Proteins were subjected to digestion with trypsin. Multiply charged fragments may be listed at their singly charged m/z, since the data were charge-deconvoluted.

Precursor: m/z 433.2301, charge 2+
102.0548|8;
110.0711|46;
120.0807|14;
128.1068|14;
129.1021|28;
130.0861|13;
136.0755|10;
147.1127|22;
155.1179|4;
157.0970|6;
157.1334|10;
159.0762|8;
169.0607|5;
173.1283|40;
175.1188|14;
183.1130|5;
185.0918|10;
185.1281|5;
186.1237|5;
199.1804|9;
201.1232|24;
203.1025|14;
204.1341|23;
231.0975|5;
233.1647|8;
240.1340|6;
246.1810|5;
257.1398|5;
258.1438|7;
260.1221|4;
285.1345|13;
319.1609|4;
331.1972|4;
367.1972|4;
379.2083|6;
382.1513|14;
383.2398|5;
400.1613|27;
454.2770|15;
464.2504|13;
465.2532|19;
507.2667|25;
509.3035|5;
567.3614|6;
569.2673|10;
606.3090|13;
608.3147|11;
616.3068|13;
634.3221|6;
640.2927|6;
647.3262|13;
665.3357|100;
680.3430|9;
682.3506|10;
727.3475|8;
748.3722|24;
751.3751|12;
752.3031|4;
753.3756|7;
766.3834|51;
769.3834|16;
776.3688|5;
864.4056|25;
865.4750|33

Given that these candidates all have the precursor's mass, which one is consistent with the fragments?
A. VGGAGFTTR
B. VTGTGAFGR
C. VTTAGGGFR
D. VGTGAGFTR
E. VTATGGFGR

B

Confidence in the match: 99%
What each peak is:
m/z 120.0807: F immonium
m/z 173.1283: a2
m/z 175.1188: y1
m/z 183.1130: b2-H2O
m/z 201.1232: b2
m/z 240.1340: b3-H2O
m/z 258.1438: b3
m/z 260.1221: internal TGT
m/z 379.2083: y3
m/z 507.2667: y5
m/z 608.3147: y6
m/z 616.3068: b7-H2O
m/z 634.3221: b7
m/z 647.3262: y7-H2O
m/z 665.3357: y7
m/z 748.3722: y8-H2O
m/z 766.3834: y8